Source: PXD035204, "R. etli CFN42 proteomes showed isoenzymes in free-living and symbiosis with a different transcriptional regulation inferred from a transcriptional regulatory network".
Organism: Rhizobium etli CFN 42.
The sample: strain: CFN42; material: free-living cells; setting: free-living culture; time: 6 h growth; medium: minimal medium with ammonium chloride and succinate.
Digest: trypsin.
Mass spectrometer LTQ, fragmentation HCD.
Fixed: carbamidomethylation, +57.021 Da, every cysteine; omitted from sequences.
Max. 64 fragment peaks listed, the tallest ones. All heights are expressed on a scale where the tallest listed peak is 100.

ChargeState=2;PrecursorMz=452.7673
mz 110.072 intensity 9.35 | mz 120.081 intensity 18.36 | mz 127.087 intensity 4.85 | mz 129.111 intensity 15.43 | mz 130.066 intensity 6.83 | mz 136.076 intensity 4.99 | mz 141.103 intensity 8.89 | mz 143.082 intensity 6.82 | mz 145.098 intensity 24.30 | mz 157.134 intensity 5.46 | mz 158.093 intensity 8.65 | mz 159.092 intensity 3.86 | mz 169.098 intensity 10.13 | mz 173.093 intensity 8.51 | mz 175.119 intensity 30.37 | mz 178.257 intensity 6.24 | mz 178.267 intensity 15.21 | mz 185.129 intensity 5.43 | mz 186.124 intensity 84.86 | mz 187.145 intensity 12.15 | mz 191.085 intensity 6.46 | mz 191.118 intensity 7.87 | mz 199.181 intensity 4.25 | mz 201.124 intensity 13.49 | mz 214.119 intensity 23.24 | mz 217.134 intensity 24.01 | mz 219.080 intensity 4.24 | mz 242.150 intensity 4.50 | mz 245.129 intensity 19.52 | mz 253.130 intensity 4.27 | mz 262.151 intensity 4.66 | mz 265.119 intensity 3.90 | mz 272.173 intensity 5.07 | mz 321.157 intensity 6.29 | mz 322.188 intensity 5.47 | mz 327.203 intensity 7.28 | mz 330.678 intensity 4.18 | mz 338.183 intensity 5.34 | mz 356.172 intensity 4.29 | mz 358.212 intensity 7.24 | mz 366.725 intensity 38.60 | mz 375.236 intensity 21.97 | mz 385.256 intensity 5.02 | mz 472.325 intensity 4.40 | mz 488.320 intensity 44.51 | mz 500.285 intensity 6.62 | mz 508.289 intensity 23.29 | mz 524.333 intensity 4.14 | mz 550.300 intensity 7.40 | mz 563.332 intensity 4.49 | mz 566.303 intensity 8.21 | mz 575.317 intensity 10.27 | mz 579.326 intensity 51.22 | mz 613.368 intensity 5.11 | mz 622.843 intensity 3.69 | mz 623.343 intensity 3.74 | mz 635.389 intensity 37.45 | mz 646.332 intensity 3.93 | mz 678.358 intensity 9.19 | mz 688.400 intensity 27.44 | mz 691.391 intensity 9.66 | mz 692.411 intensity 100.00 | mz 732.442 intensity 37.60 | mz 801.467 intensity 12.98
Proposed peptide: TAPFILSR
Match probability: 99%
Modified residues: none; Formula: C42H69N11O11; Calculated monoisotopic mass: 903.5178 Da; Precursor error: +2.5 ppm; Matched intensity: 31%; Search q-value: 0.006; From protein: Beta-1,2-glucan production associated transmembrane protein (ndvB, Q2K345); Residues: 2206-2213; Species: Rhizobium etli; Stretches of unproven order: T1-A2
Ion assignments: y4 at 488.320, y6 2+ at 366.725, y6 at 732.442, y5 at 635.389, y1 at 175.119, a2 at 145.098, y3 at 375.236, immonium F at 120.081, y1-NH3 at 158.093, b2 at 173.093, y3-NH3 at 358.212, y2 at 262.151, a3 at 242.150
Another precursor seems to contribute: NVLAGLYR, charge 2, m/z 453.26; its peaks: b2 at 214.119, b3 at 327.203, y2 at 338.183, y4 at 508.289, y5 at 579.326, y6 at 692.411